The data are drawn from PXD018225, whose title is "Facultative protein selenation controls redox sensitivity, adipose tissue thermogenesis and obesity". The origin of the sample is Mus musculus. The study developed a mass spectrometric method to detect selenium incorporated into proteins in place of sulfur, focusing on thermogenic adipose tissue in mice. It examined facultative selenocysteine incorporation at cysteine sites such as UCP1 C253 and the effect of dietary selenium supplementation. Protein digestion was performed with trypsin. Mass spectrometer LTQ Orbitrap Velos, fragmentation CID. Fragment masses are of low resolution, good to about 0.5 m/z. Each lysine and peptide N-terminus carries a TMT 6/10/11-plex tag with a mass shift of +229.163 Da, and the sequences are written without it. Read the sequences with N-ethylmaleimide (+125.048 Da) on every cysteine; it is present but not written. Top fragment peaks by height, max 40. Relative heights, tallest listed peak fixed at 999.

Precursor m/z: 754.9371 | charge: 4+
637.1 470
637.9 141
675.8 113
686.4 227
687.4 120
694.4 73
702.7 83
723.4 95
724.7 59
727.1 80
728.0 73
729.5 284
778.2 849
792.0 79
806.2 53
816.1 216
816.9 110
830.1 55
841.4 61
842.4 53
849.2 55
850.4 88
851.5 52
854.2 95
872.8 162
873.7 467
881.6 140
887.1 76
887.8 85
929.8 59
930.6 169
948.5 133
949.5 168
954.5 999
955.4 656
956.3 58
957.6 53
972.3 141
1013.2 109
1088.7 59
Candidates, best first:
1) EVLDKNDMVQLLGPRPFTEK - very likely, 95%
Modifications: only the fixed ones; Precursor error: +5.2 ppm; Matched intensity: 37%; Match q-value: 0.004; Protein: Mitochondrial inner membrane m-AAA protease component AFG3L2 (Afg3l2, Q8JZQ2); Taxon: Mus musculus; Observed mass: 3015.719 Da
Explained peaks:
y16+++: 778.2
b7++: 637.1
b4: 686.4
b10++: 816.1
y14++: 930.6
b11++ or y13++: 872.8
b13-H2O++: 948.5
b4 isotope: 687.4
y5: 850.4
b8++: 702.7
b13++: 957.6
y5 isotope: 851.5